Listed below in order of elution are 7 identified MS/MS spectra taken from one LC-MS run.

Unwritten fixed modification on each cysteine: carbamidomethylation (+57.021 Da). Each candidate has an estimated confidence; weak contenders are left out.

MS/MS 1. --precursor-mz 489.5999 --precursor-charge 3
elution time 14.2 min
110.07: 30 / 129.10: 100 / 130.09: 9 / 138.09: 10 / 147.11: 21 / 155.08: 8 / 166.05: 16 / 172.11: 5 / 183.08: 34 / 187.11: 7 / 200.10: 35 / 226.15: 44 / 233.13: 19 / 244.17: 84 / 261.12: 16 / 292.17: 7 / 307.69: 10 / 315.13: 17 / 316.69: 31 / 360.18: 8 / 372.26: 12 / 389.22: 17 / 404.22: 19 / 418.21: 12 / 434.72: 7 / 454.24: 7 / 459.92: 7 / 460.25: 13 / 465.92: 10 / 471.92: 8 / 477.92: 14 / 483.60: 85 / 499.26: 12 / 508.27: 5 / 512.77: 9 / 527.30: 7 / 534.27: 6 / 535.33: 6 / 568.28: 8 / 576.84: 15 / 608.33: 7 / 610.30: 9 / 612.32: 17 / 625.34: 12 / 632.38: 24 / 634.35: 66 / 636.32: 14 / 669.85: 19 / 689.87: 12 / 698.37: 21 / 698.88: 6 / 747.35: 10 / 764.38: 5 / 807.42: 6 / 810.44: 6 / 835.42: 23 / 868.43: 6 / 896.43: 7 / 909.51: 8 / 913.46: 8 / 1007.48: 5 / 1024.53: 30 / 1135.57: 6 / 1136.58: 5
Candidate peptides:
- AQDVQRHPYKPK (0.99)
Fragment annotation:
| m/z | ion |
|---|---|
| 129.10 | y1-H2O |
| 483.60 | prec-H2O 3+ |
| 244.17 | y2 |
| 634.35 | y10 2+ |
| 226.15 | y2-H2O |
| 200.10 | b2 |
| 183.08 | b2-NH3 |
| 316.69 | y5 2+ |
| 110.07 | H immonium |
| 632.38 | y5 |
| 835.42 | b7 |
| 147.11 | y1 |
| 233.13 | internal PY-CO |
| 389.22 | internal PYK |
| 612.32 | b10 2+ |
| 315.13 | b3 |
| 261.12 | internal PY |
| 576.84 | y9 2+ |
| 689.87 | y11-NH3 2+ |
| 625.34 | y10-H2O 2+ |
| 372.26 | y3 |
| 499.26 | internal DVQR |
| 418.21 | b7 2+ |
| 465.92 | y11 3+ |
| 130.09 | y1-NH3 |
| 292.17 | internal YK |
| 527.30 | y8 2+ |
| 807.42 | a7 |
| 535.33 | y4 |
| 172.11 | a2 |

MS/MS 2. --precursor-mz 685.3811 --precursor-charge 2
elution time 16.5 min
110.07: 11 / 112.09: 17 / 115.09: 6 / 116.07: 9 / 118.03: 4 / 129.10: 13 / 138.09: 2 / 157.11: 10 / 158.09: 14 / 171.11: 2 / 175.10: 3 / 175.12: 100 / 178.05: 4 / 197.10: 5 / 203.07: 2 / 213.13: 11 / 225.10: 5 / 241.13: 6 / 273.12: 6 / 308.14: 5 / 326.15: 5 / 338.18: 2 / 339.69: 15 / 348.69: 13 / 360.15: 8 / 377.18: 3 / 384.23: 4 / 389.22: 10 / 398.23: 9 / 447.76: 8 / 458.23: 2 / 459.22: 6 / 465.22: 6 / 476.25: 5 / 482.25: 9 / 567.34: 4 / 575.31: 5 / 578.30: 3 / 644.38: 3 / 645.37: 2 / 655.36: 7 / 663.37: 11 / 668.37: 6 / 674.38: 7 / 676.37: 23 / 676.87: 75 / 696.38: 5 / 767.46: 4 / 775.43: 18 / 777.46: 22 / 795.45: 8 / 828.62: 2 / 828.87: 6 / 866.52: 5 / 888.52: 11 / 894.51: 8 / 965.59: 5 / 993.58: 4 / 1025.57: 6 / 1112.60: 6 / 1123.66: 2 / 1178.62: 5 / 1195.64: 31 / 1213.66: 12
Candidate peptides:
- RTSHITVVVSDR (0.99)
Fragment annotation:
| m/z | ion |
|---|---|
| 175.12 | y1 |
| 676.87 | prec-NH3 2+ |
| 1195.64 | b11 |
| 676.37 | prec-H2O 2+ |
| 775.43 | y7 |
| 112.09 | R-NH3 immonium |
| 339.69 | b6-H2O 2+ |
| 158.09 | y1-NH3 |
| 348.69 | b6 2+ |
| 1213.66 | y11 |
| 888.52 | y8 |
| 110.07 | H immonium |
| 157.11 | y1-H2O |
| 389.22 | b7-H2O 2+ |
| 482.25 | b4 |
| 398.23 | b7 2+ |
| 360.15 | y3-NH3 |
| 894.51 | b8 |
| 795.45 | b7 |
| 447.76 | b8 2+ |
| 674.38 | y6 |
| 465.22 | b4-NH3 |
| 1112.60 | y10 |
| 1025.57 | y9 |
| 273.12 | y2-NH3 |
| 241.13 | b2-NH3 |
| 459.22 | y4-NH3 |
| 965.59 | a9 |
| 575.31 | y5 |
| 866.52 | a8 |
| 1178.62 | b11-NH3 |
| 326.15 | internal TSH |
| 476.25 | y4 |
| 696.38 | b6 |
| 225.10 | internal SH |
| 197.10 | internal SH-CO |
| 308.14 | internal TSH-H2O |
| 993.58 | b9 |
| 578.30 | b5-NH3 |
| 377.18 | y3 |
| 203.07 | internal SD |
| 338.18 | internal SHI |

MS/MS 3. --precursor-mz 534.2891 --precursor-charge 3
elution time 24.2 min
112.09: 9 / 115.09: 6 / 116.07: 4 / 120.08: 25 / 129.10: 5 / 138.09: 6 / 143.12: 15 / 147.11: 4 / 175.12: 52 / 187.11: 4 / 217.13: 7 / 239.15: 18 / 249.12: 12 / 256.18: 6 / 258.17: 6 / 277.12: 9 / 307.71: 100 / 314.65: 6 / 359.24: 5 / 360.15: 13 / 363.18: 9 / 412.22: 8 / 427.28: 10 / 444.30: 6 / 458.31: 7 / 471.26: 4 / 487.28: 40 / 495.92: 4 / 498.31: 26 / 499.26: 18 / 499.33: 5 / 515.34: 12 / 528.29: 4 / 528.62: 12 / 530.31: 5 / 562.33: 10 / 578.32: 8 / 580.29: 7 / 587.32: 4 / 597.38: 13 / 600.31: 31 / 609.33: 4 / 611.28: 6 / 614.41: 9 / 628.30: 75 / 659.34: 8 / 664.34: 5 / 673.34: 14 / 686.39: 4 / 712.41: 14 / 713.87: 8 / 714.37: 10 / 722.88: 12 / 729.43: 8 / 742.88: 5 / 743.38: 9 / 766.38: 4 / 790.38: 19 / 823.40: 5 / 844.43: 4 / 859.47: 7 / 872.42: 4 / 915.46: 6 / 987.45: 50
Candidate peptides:
- VRENEPFDVALRR (0.99)
Fragment annotation:
| m/z | ion |
|---|---|
| 307.71 | y5 2+ |
| 628.30 | b5 |
| 175.12 | y1 |
| 987.45 | b8 |
| 487.28 | y8 2+ |
| 600.31 | y10-NH3 2+ |
| 498.31 | y4-NH3 |
| 120.08 | b2-NH3 2+ |
| 239.15 | b2-NH3 |
| 499.26 | b4 |
| 712.41 | y6-NH3 |
| 673.34 | y11 2+ |
| 360.15 | internal PFD |
| 597.38 | y5-NH3 |
| 528.62 | prec-NH3 3+ |
| 515.34 | y4 |
| 714.37 | b12 2+ iso1 |
| 427.28 | y3-NH3 |
| 743.38 | y12-NH3 2+ iso1 |
| 112.09 | R-NH3 immonium |
| 363.18 | b6 2+ |
| 614.41 | y5 |
| 713.87 | b12 2+ |
| 729.43 | y6 |
| 859.47 | y7-NH3 |
| 258.17 | y4 2+ |
| 444.30 | y3 |
| 314.65 | b5 2+ |
| 256.18 | b2 |
| 611.28 | b5-NH3 |
| 664.34 | y11-H2O 2+ |
| 742.88 | y12-NH3 2+ |
| 872.42 | b7 |
| 528.29 | prec-H2O 3+ |
| 471.26 | a4 |

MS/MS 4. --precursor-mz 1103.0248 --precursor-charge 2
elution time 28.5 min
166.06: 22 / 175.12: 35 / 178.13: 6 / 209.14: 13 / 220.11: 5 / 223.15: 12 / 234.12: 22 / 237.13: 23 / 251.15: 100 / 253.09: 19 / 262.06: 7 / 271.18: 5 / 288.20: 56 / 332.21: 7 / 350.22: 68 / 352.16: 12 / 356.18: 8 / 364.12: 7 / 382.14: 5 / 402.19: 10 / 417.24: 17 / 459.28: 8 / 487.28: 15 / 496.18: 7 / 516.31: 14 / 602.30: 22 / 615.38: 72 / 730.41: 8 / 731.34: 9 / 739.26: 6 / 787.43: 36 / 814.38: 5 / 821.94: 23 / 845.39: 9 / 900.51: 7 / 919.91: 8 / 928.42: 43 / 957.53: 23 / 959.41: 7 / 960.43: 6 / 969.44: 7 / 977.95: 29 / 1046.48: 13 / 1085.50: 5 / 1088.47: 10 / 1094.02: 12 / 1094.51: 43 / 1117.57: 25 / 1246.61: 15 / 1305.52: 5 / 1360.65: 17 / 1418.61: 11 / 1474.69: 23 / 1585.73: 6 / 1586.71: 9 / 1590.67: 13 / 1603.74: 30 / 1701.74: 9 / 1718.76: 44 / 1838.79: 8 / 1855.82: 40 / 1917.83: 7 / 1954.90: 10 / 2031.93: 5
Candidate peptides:
- LHVHDENNECGIGDVVEIR (0.99)
Fragment annotation:
| m/z | ion |
|---|---|
| 251.15 | b2 |
| 615.38 | y5 |
| 350.22 | b3 |
| 288.20 | y2 |
| 1718.76 | y15 |
| 928.42 | y16 2+ |
| 1094.51 | prec-NH3 2+ |
| 1855.82 | y16 |
| 787.43 | y7 |
| 175.12 | y1 |
| 1603.74 | y14 |
| 977.95 | y17 2+ |
| 1117.57 | y10 |
| 1474.69 | y13 |
| 237.13 | internal HV |
| 957.53 | y9 |
| 602.30 | b5 |
| 253.09 | internal HD |
| 417.24 | y3 |
| 1360.65 | y12 |
| 487.28 | b4 |
| 1246.61 | y11 |
| 516.31 | y4 |
| 1046.48 | y18 2+ |
| 1590.67 | b14 |
| 209.14 | internal HV-CO |
| 1094.02 | prec-H2O 2+ |
| 352.16 | internal VHD |
| 223.15 | a2 |
| 1418.61 | b12 |
| 1954.90 | y17 |
| 1088.47 | b9 |
| 1586.71 | y14-NH3 |
| 1701.74 | y15-NH3 |
| 845.39 | b7 |
| 459.28 | a4 |
| 730.41 | y6 |
| 919.91 | y16-NH3 2+ |
| 1838.79 | y16-NH3 |
| 332.21 | b3-H2O |
| 900.51 | y8 |
| 1917.83 | b17 |
| 364.12 | internal HDE-H2O |
| 496.18 | internal HDEN |
| 969.44 | y17-NH3 2+ |
| 1585.73 | y14-H2O |
| 1305.52 | b11 |
| 382.14 | internal HDE |
| 271.18 | y2-NH3 |

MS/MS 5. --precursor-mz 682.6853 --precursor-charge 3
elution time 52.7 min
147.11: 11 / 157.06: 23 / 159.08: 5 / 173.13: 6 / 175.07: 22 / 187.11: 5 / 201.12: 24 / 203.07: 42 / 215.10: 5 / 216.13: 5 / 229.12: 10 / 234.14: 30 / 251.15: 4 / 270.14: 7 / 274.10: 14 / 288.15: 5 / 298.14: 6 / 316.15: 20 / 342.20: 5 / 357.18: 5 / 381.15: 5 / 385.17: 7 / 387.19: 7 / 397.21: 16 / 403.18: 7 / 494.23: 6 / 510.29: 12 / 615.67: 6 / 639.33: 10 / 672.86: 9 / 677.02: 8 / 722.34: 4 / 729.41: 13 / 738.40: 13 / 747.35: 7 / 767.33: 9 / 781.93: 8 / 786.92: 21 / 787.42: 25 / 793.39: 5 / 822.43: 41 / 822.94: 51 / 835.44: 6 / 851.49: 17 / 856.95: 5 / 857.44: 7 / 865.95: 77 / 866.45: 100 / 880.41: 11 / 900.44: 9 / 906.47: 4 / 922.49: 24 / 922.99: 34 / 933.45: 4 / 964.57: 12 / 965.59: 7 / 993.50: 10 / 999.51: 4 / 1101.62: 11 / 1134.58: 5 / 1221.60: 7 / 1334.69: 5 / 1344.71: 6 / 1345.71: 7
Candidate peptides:
- SDLSADINEHLIVELYSK (0.99)
Fragment annotation:
| m/z | ion |
|---|---|
| 866.45 | y15 2+ iso1 |
| 865.95 | y15 2+ |
| 822.94 | y14 2+ iso1 |
| 203.07 | b2 |
| 822.43 | y14 2+ |
| 922.99 | y16 2+ iso1 |
| 234.14 | y2 |
| 787.42 | y13 2+ iso1 |
| 201.12 | internal LS |
| 922.49 | y16 2+ |
| 175.07 | a2 |
| 786.92 | y13 2+ |
| 316.15 | b3 |
| 851.49 | y7 |
| 397.21 | y3 |
| 274.10 | internal SAD |
| 738.40 | y6 |
| 729.41 | y12 2+ |
| 964.57 | y8 |
| 510.29 | y4 |
| 1101.62 | y9 |
| 147.11 | y1 |
| 639.33 | y5 |
| 229.12 | internal DL |
| 672.86 | y11 2+ |
| 385.17 | b4-H2O |
| 403.18 | b4 |
| 1345.71 | y11 iso1 |
| 857.44 | y15-NH3 2+ |
| 387.19 | internal DLSA |
| 494.23 | internal INEH |
| 173.13 | internal LS-CO |
| 298.14 | b3-H2O |
| 1344.71 | y11 |
| 342.20 | internal IVE |
| 216.13 | y2-H2O |
| 381.15 | internal NEH |
| 288.15 | a3 |
| 856.95 | y15-H2O 2+ |
| 159.08 | internal SA |
| 357.18 | internal INE |
| 251.15 | internal HL |

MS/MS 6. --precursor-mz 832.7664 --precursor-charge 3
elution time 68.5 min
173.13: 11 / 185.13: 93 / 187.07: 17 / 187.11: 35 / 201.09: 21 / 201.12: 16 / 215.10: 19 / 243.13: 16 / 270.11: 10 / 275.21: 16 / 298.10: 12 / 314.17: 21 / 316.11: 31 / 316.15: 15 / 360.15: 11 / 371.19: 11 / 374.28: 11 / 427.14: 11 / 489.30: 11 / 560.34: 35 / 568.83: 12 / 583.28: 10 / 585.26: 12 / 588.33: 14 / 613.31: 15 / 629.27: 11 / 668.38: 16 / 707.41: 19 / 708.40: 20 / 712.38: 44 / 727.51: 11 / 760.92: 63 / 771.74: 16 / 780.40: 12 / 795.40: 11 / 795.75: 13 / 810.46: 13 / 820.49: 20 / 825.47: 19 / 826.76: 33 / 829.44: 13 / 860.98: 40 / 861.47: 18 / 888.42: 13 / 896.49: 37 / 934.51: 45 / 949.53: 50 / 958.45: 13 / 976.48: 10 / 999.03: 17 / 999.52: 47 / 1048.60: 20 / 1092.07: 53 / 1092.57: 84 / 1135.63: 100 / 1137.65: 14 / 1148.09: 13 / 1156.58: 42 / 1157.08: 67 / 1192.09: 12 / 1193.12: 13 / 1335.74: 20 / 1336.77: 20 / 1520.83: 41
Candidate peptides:
- LAEGEEFTVGQSISVELFADVKK (0.99)
Fragment annotation:
| m/z | ion |
|---|---|
| 1135.63 | y10 |
| 185.13 | b2 |
| 1092.57 | y20 2+ iso1 |
| 1157.08 | y21 2+ iso1 |
| 760.92 | y14 2+ |
| 1092.07 | y20 2+ |
| 949.53 | y8 |
| 934.51 | y17 2+ |
| 1156.58 | y21 2+ |
| 1520.83 | y14 |
| 860.98 | y16 2+ |
| 187.11 | internal SV |
| 560.34 | y5 |
| 826.76 | prec-H2O 3+ |
| 316.11 | internal EGE |
| 314.17 | b3 |
| 201.09 | internal AE |
| 820.49 | y7 |
| 1048.60 | y9 |
| 1335.74 | y12 |
| 215.10 | internal DV |
| 707.41 | y6 |
| 187.07 | internal EG |
| 999.03 | y18 2+ |
| 275.21 | y2 |
| 668.38 | y12 2+ |
| 201.12 | internal TV |
| 243.13 | internal EL |
| 316.15 | internal SVE |
| 958.45 | b9-H2O |
| 810.46 | y15 2+ |
| 1148.09 | y21-NH3 2+ |
| 298.10 | internal EGE-H2O |
| 1192.09 | y22 2+ |
| 371.19 | b4 |
| 629.27 | b6 |
| 173.13 | internal TV-CO |
| 489.30 | y4 |
| 374.28 | y3 |
| 976.48 | b9 |

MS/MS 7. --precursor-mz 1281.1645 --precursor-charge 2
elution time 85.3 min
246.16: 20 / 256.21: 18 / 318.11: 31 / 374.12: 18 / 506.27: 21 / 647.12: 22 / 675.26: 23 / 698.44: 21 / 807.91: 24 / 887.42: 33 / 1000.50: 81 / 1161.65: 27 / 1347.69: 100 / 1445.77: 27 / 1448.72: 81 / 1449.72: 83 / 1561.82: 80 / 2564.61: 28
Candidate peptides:
- DMALEDVLIITGELDENLFLAAR (0.90)
Fragment annotation:
| m/z | ion |
|---|---|
| 1347.69 | y12 |
| 1000.50 | b9 |
| 1561.82 | y14 |
| 887.42 | b8 |
| 318.11 | b3 |
| 675.26 | b6 |
| 246.16 | y2 |

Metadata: Recorded for this sample: method: data-dependent acquisition. Proteins were proteolysed with trypsin. The technique used to fragment the peptides was HCD.